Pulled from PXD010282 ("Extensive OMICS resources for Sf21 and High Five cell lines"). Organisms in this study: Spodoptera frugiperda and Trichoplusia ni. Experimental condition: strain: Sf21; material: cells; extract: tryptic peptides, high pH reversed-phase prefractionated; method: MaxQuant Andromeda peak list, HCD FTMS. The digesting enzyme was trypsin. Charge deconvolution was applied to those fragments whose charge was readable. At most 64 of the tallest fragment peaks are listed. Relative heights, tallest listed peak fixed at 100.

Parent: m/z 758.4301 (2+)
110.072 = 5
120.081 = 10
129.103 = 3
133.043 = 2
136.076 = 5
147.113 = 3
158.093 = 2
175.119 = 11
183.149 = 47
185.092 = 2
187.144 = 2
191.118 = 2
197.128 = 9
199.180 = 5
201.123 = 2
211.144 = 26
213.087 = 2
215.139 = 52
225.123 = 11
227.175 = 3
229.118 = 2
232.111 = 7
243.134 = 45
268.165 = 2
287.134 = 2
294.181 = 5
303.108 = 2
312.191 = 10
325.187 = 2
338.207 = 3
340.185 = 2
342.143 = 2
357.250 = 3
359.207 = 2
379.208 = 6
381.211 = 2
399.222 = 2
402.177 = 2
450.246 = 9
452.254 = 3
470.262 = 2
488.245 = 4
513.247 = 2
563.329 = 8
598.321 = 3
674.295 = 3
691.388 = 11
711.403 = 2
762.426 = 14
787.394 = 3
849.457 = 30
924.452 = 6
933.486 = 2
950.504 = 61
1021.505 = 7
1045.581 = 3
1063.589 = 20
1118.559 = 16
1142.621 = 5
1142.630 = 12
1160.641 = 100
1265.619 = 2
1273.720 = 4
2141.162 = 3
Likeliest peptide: ELLPLTSAQLAGFR
Confidence: 99%
Molecular formula: C69H114N18O20
Calculated monoisotopic mass: 1514.8457 Da
Mass error: -0.0 ppm
Intensity explained: 81%
Bonds covered: 11 of 13
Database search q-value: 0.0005
Residues whose order the peaks leave open: E1-L2, G12-F13
Fragment annotation: 1160.641 y11, 950.504 y9, 215.139 a2, 183.149 int(LP-CO), 243.134 b2, 849.457 y8, 211.144 int(LP), 1063.589 y10, 762.426 y7, 1142.630 y11-H2O, 691.388 y6, 225.123 b2-H2O, 175.119 y1, 120.081 immonium F, 312.191 int(PLT), 450.246 y4, 563.329 y5, 379.208 y3, 294.181 int(PLT-H2O), 199.180 int(LL-CO), 1273.720 y12, 1045.581 y10-H2O, 227.175 int(LL), 598.321 int(PLTSAQ), 338.207 b3-H2O, 933.486 y9-NH3, 399.222 int(PLTS), 287.134 int(SAQ), 470.262 int(PLTSA), 158.093 y1-NH3